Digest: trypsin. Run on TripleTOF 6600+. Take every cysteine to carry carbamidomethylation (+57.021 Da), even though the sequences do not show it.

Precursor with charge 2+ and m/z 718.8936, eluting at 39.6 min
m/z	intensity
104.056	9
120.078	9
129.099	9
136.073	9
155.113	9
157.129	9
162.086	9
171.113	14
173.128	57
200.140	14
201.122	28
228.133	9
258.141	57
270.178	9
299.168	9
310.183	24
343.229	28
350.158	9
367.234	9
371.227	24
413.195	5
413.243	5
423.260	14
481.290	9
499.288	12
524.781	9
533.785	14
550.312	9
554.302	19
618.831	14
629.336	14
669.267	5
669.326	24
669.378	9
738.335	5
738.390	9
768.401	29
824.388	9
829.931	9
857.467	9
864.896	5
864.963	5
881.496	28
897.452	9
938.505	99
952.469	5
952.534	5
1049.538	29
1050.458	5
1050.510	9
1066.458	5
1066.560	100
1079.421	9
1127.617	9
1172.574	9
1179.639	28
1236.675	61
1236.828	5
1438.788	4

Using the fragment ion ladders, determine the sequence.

Precursor m/z 718.8936, charge 2+, neutral mass 1435.773 Da.

y-ion ladder, read starting at the C-terminus, from H2O plus a proton (19.018):
y(n) 423.260: +404.242 = an unread stretch
y(n) 554.302: +131.042 = M
y(n) 669.326: +115.024 = D
y(n) 768.401: +99.075 = V
y(n) 881.496: +113.095 = L/I
y(n) 938.505: +57.009 = G
y(n) 1066.560: +128.055 = Q
y(n) 1179.639: +113.079 = L/I
y(n) 1236.675: +57.036 = G
Delta mass, final y ion to intact peptide (MH+): 200.10 = possibly L/I + S, or T + V

Starting from a proton (1.007), the b series reads from the N-terminus:
b2 201.122: +200.115 = possibly L/I + S, or T + V
b3 258.141: +57.019 = G
b4 371.227: +113.086 = L/I
b5 499.288: +128.061 = Q
b(n) 1127.617: +628.329 = an unread stretch
From the last b ion up to MH+ less water: 291.15 = possibly K + Y

From b 1127.617, y 423.260 and the neutral mass: 113.09 = L/I

So far the sequence reads [gap 200.115]GLQGLVDML[gap 291.15], with masses in place of the unread parts. I and L are not distinguished.

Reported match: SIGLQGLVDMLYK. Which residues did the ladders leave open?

SI accounts for the 200.115 gap (calc. 200.116).
YK accounts for the 291.15 gap (calc. 291.158).
The whole peptide comes to 1435.774 Da, against 1435.773 measured.

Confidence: 99%
Fragment ions:
y9: 1066.560
y8: 938.505
y11: 1236.675
a2: 173.128
b3: 258.141
y6: 768.401
y9-NH3: 1049.538
b2: 201.122
y7: 881.496
y10: 1179.639
y5: 669.326
b4: 371.227
y4: 554.302
int IG: 171.113
y3: 423.260
y9++: 533.785
y11++: 618.831
b5: 499.288
imm(Y): 136.073
y9-H2O++: 524.781
b11: 1127.617